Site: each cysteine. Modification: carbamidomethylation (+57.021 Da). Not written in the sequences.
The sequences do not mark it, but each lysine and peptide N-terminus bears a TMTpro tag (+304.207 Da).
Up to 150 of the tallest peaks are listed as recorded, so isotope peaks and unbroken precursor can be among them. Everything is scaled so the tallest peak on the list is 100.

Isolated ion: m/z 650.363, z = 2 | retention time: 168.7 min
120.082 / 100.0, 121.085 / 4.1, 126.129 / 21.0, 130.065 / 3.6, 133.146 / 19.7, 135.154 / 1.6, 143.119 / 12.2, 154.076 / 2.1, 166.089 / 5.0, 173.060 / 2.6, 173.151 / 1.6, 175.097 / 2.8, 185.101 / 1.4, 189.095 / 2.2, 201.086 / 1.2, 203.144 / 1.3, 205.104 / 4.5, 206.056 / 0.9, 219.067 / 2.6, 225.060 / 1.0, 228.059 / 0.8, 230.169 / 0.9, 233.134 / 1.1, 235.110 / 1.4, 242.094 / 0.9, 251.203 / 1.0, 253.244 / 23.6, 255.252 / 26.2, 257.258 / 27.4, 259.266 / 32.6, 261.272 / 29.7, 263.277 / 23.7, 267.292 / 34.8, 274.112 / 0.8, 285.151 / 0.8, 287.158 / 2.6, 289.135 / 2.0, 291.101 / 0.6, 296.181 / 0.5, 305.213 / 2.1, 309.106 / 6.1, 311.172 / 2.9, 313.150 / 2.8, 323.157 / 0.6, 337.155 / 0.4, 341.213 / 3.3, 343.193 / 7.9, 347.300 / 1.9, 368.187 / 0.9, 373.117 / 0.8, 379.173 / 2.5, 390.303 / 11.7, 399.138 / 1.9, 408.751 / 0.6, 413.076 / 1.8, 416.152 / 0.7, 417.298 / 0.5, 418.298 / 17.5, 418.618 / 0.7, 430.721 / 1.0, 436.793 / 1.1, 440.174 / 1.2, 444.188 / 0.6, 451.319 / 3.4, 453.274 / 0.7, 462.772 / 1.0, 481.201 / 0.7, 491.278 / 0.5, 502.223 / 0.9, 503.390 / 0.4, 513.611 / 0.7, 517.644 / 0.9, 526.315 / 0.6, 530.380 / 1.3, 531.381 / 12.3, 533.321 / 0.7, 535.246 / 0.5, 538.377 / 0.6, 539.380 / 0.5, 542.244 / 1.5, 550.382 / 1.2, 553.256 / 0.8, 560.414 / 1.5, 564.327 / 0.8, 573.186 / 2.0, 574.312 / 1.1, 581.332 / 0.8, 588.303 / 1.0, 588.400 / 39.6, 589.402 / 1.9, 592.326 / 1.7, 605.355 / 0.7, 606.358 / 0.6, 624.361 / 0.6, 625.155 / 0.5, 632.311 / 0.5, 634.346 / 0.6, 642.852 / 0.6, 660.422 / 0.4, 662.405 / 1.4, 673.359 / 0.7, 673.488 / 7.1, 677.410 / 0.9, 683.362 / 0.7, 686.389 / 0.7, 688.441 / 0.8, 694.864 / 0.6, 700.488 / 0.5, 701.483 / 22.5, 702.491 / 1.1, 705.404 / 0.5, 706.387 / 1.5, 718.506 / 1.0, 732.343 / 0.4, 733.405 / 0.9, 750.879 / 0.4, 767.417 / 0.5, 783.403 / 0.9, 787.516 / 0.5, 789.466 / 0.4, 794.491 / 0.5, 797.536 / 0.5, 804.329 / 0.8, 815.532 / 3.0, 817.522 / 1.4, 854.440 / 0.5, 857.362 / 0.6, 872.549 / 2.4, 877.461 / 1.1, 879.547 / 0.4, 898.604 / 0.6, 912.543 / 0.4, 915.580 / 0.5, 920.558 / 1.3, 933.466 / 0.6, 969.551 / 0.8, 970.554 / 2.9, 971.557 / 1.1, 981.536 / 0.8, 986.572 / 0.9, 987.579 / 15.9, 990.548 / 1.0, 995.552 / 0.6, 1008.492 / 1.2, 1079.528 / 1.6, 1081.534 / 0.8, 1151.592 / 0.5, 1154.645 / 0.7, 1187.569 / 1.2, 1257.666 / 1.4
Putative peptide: IIGINGDFF (firm)
Modifications: only the fixed ones
Formula: C56[13C]7H95N11[15N]2O16
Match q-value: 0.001
Protein: T-complex protein 1 subunit alpha (TCP1, P18279)
Protein positions: 160-168
Cleavage: one end was not made by the enzyme
Residues whose order the peaks leave open: none
What each peak is: 120.082: immonium F, 588.400: b3, 701.483: b4, 126.129: reporter, 133.146: reporter, 418.298: b1, 987.579: b7, 531.381: b2, 390.303: a1, 673.488: a4, 166.089: y1, 121.085: immonium F isotope, 815.532: b5, 970.554: b7-NH3, 313.150: y2, 872.549: b6, 305.213: intact tag, 589.402: b3 isotope, 135.154: reporter, 560.414: a3, 702.491: b4 isotope, 971.557: b7-NH3 isotope, 969.551: b7-H2O, 503.390: a2

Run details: Material from Cricetulus griseus was analysed. The sample: run type: fraction series; strain: CHO-K1 GS; material: cells; extract: tryptic peptides, high pH reversed-phase fraction; fraction: fraction 3. Enzyme used for proteolysis: trypsin. These spectra were measured on timsTOF Pro.